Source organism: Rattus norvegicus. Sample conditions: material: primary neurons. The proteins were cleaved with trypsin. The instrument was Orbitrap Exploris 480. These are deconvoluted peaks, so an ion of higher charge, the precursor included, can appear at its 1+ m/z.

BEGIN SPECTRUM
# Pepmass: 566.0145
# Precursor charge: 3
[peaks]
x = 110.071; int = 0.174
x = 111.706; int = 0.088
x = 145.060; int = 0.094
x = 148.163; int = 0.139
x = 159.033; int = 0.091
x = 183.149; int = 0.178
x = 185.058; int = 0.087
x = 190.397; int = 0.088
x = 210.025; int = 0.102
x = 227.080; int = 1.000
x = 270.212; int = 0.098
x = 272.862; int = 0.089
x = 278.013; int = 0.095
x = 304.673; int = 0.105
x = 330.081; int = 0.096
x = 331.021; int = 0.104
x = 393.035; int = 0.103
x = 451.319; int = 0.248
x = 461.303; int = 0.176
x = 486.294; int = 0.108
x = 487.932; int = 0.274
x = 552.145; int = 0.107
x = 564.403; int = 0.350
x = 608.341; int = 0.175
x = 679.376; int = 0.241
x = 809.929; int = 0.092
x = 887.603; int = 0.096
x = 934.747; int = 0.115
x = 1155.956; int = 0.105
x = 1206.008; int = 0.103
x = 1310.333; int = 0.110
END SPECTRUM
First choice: (+304.21)-VGM(+15.99)AVGSPLLK(+304.21) (prob. 99%)
Molecular formula: C64[13C]14H136N14[15N]4O20S; Calculated monoisotopic mass: 1695.0250 Da; Share of listed intensity explained: 24%; Backbone bonds with an ion: 5 of 10; Protein match: Large ribosomal subunit protein mL66 (Mrps18a, F7FPP2); Protein's organism: Rattus norvegicus; Residues the ladder does not order: V1-G2, V5-L9
What each peak is: 564.40 (y2), 451.32 (y1), 679.38 (b4), 461.30 (b2), 608.34 (b3)